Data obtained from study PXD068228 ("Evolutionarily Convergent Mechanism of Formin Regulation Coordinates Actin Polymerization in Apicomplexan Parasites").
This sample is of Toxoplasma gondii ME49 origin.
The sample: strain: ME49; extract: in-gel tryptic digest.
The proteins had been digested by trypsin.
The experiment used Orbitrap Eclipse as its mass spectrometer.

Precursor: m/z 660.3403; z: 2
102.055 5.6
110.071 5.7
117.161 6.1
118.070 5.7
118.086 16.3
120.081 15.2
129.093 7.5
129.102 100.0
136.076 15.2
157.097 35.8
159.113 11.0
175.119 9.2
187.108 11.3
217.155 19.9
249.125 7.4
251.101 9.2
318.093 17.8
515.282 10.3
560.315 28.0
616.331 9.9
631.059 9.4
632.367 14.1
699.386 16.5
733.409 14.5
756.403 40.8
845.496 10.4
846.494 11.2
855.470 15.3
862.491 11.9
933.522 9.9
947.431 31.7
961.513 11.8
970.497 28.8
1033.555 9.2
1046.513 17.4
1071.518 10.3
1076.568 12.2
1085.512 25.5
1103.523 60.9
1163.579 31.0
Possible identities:
* GVSDDLTKGTEVV (0.99)
Modified residues: none
Elemental formula: C55H94N14O23
Matched intensity: 52%
Cleavages seen: 7 of 12
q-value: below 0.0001
Source protein: Hexose transporter 1 (GT1, Q8MUM2)
Residues: 556-568
Organism: Toxoplasma gondii
Measured neutral mass: 1318.666 Da
Order not shown by the fragments: G1-V2, S3-D4, K8-E11
Ions assigned:
102.055  E immonium
118.086  y1
129.102  a2
157.097  b2
159.113  int(VS-28)
187.108  int(VS)
217.155  y2
318.093  int(SDD)
632.367  y6
733.409  y7
846.494  y8
961.513  y9
1085.512  b11-18
1103.523  b11
1163.579  y11